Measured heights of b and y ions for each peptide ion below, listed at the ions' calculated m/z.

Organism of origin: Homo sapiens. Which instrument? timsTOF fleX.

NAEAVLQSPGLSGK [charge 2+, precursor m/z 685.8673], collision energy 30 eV
mz[1185.6473] = 47 y12
mz[1080.5684] = 68 b11
mz[1056.6047] = 52 y11
mz[985.5677] = 36 y10
mz[886.4993] = 100 y9
mz[813.4101] = 41 b8
mz[773.4152] = 10 y8
mz[726.3781] = 96 b7
mz[645.3566] = 70 y7
mz[598.3195] = 88 b6
mz[558.3246] = 74 y6
mz[485.2354] = 56 b5
mz[386.1670] = 24 b4
mz[315.1299] = 34 b3
mz[291.1663] = 83 y3

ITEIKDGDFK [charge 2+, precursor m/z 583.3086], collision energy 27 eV
mz[1052.5259] = 54 y9
mz[1019.5044] = 27 b9
mz[951.4782] = 29 y8
mz[872.4360] = 100 b8
mz[822.4356] = 46 y7
mz[709.3515] = 28 y6
mz[700.3876] = 56 b6
mz[585.3607] = 66 b5
mz[581.2566] = 8 y5
mz[466.2296] = 47 y4
mz[344.1816] = 36 b3
mz[294.1812] = 92 y2

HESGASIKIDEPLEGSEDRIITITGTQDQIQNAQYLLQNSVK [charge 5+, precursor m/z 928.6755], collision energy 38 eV
mz[1375.6958] = 25 b26 2+
mz[1277.6848] = 40 y11
mz[1189.5953] = 80 b22 2+
mz[1092.6047] = 78 y9
mz[964.5462] = 52 y8
mz[801.4828] = 69 y7
mz[759.9174] = 88 y13 2+
mz[753.8754] = 53 b14 2+
mz[703.3754] = 75 y12 2+
mz[688.3988] = 56 y6
mz[584.2856] = 100 b11 2+
mz[575.3148] = 53 y5
mz[569.2314] = 36 b6
mz[447.2562] = 65 y4
mz[354.1408] = 58 b3

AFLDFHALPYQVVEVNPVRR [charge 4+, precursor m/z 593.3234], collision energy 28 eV
mz[1303.6470] = 39 b11
mz[1020.5331] = 27 b18 2+
mz[1012.5251] = 39 b9
mz[915.4723] = 27 b8
mz[888.9970] = 56 y15 2+
mz[869.4952] = 26 y7
mz[820.4676] = 62 y14 2+
mz[802.3882] = 18 b7
mz[784.9490] = 89 y13 2+
mz[740.4526] = 38 y6
mz[731.3511] = 38 b6
mz[728.4070] = 57 y12 2+
mz[679.8806] = 44 y11 2+
mz[641.3842] = 28 y5
mz[598.3489] = 100 y10 2+
mz[534.3196] = 77 y9 2+
mz[527.3412] = 61 y4
mz[506.7662] = 68 b9 2+
mz[484.7854] = 61 y8 2+
mz[370.7299] = 56 y6 2+

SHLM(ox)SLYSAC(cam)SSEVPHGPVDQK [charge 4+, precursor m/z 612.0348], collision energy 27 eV
mz[1006.4662] = 40 b9
mz[935.4291] = 44 b8
mz[880.8990] = 69 y16 2+
mz[877.4526] = 50 y8
mz[848.3971] = 26 b7
mz[799.3674] = 99 y15 2+
mz[780.3999] = 51 y7
mz[755.8514] = 12 y14 2+
mz[720.3328] = 100 y13 2+
mz[685.3338] = 33 b6
mz[643.3409] = 64 y6
mz[640.3175] = 64 y12 2+
mz[596.8015] = 88 y11 2+
mz[572.2497] = 88 b5
mz[553.2855] = 42 y10 2+
mz[485.2177] = 31 b4
mz[468.2182] = 79 b8 2+
mz[439.2299] = 81 y8 2+
mz[343.1705] = 55 b6 2+
mz[338.1823] = 65 b3

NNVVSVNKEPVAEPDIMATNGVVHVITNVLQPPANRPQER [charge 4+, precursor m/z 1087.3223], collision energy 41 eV
mz[1592.7915] = 38 b15
mz[1477.7645] = 9 b14
mz[1380.7118] = 36 b13
mz[1307.6683] = 100 b25 2+
mz[1255.6830] = 48 y23 2+
mz[1169.6405] = 42 y21 2+
mz[1090.5363] = 58 b21 2+
mz[1084.1084] = 56 y19 2+
mz[1081.5636] = 61 b10
mz[985.0400] = 67 y17 2+
mz[984.5109] = 23 b9
mz[954.4802] = 19 b18 2+
mz[866.9763] = 59 y15 2+
mz[590.8196] = 49 b11 2+
mz[514.2620] = 38 b5
mz[328.1615] = 76 b3

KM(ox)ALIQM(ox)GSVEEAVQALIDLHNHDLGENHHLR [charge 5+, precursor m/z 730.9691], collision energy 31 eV
mz[1281.1461] = 37 b23 2+
mz[1227.5978] = 18 y10
mz[1216.1149] = 68 y21 2+
mz[1155.5952] = 29 b21 2+
mz[1151.5936] = 58 y20 2+
mz[1116.0751] = 78 y19 2+
mz[1091.5587] = 22 b10
mz[1090.5388] = 27 y9
mz[1066.5409] = 49 y18 2+
mz[1002.5115] = 54 y17 2+
mz[992.4904] = 57 b9
mz[975.5119] = 34 y8
mz[966.9930] = 52 y16 2+
mz[916.4683] = 50 b17 2+
mz[910.4510] = 100 y15 2+
mz[905.4583] = 27 b8
mz[862.4278] = 71 y7
mz[848.4369] = 41 b7
mz[805.4064] = 66 y6
mz[796.3954] = 55 y13 2+
mz[760.3784] = 70 b14 2+
mz[739.8535] = 35 y12 2+
mz[710.8442] = 42 b13 2+
mz[701.4015] = 44 b6
mz[676.3638] = 52 y5
mz[675.3256] = 82 b12 2+
mz[671.3240] = 91 y11 2+
mz[614.3025] = 74 y10 2+
mz[610.8043] = 69 b11 2+
mz[573.3429] = 65 b5
mz[546.2830] = 62 b10 2+
mz[496.7488] = 72 b9 2+
mz[488.2596] = 72 y8 2+
mz[460.2588] = 21 b4
mz[453.2328] = 68 b8 2+
mz[425.2619] = 53 y3
mz[424.7221] = 99 b7 2+
mz[351.2044] = 68 b6 2+
mz[347.1747] = 46 b3

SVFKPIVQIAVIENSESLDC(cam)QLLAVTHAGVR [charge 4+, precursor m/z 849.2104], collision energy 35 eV
mz[1439.7423] = 34 y13
mz[1424.8512] = 32 b13
mz[1191.6078] = 60 y22 2+
mz[1182.7245] = 20 b11
mz[1164.6848] = 32 y11
mz[1156.0892] = 42 y21 2+
mz[1106.5549] = 39 y20 2+
mz[1083.6561] = 32 b10
mz[1050.0129] = 46 y19 2+
mz[1036.6262] = 15 y10
mz[1012.6190] = 22 b9
mz[985.4916] = 52 y18 2+
mz[928.4702] = 27 y17 2+
mz[923.5421] = 19 y9
mz[921.5040] = 56 b17 2+
mz[899.5349] = 42 b8
mz[884.9542] = 46 y16 2+
mz[820.4329] = 82 y15 2+
mz[810.4581] = 34 y8
mz[776.9169] = 31 y14 2+
mz[771.4763] = 34 b7
mz[769.9507] = 28 b14 2+
mz[739.4210] = 37 y7
mz[720.3748] = 34 y13 2+
mz[712.9292] = 44 b13 2+
mz[672.4079] = 39 b6
mz[662.8613] = 25 y12 2+
mz[648.4079] = 44 b12 2+
mz[640.3525] = 70 y6
mz[591.8659] = 100 b11 2+
mz[542.3317] = 89 b10 2+
mz[539.3049] = 23 y5
mz[506.8131] = 73 b9 2+
mz[462.2747] = 20 y9 2+
mz[450.2711] = 26 b8 2+
mz[402.2459] = 44 y4
mz[370.2141] = 63 y7 2+

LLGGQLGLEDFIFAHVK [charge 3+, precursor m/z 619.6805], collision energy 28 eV
mz[1275.6732] = 12 y11
mz[1218.6517] = 44 y10
mz[1105.5676] = 28 y9
mz[996.5360] = 55 b10
mz[976.5251] = 47 y8
mz[872.4750] = 79 y16 2+
mz[861.4981] = 51 y7
mz[815.9330] = 50 y15 2+
mz[787.4223] = 62 y14 2+
mz[752.4665] = 100 b8
mz[714.4297] = 94 y6
mz[694.8823] = 77 y12 2+
mz[639.3824] = 46 b7
mz[638.3402] = 72 y11 2+
mz[601.3456] = 12 y5
mz[469.2769] = 41 b5
mz[383.2401] = 81 y3

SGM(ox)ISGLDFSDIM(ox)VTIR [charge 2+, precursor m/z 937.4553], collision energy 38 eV
mz[1469.7305] = 75 y13
mz[1382.6985] = 14 y12
mz[1212.5929] = 54 y10
mz[1097.5659] = 38 y9
mz[1011.4452] = 15 b10
mz[950.4976] = 55 y8
mz[924.4131] = 63 b9
mz[863.4655] = 71 y7
mz[777.3447] = 75 b8
mz[748.4386] = 82 y6
mz[662.3178] = 82 b7
mz[635.3545] = 92 y5
mz[549.2337] = 55 b6
mz[492.2122] = 91 b5
mz[488.3191] = 74 y4
mz[405.1802] = 52 b4
mz[389.2507] = 46 y3
mz[292.0962] = 100 b3

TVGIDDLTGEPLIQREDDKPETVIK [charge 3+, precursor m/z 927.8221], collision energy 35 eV
mz[1340.7056] = 33 y24 2+
mz[1291.1714] = 52 y23 2+
mz[1262.6606] = 46 y22 2+
mz[1206.1187] = 100 y21 2+
mz[1148.6052] = 93 y20 2+
mz[1044.5571] = 11 y9
mz[1034.5497] = 49 y18 2+
mz[1001.4786] = 55 b10
mz[984.0258] = 53 y17 2+
mz[929.5302] = 41 y8
mz[890.9938] = 67 y15 2+
mz[872.4360] = 13 b9
mz[815.4146] = 82 b8
mz[814.5033] = 13 y7
mz[714.3668] = 42 b7
mz[686.4083] = 94 y6
mz[601.2828] = 51 b6
mz[486.2558] = 57 b5